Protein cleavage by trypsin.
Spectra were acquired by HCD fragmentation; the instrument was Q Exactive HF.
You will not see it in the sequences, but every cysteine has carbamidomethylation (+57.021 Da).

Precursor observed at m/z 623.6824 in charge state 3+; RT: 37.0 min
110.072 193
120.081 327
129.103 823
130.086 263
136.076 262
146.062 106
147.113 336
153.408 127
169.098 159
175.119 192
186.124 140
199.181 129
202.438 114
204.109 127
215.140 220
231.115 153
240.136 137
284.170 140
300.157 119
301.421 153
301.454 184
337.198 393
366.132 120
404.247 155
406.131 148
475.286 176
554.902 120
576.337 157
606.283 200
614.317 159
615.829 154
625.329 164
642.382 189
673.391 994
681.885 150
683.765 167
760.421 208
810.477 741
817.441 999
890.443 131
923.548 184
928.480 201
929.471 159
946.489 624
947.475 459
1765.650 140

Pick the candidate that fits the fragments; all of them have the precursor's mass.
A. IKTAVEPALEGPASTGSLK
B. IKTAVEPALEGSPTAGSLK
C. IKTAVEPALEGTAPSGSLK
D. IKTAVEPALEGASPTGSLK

Candidate B: IKTAVEPALEGSPTAGSLK.

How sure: secure
Annotated peaks: y1-H2O at 129.103; y1-NH3 at 130.086; y1 at 147.113; int. PA at 169.098; int. AVE at 300.157; y7++ at 337.198; y4 at 404.247; y5 at 475.286; y6 at 576.337; b6 at 642.382; y7 at 673.391; y8 at 760.421; b8 at 810.477; y9 at 817.441; b9 at 923.548; y10-H2O at 928.480; y10-NH3 at 929.471; y10 at 946.489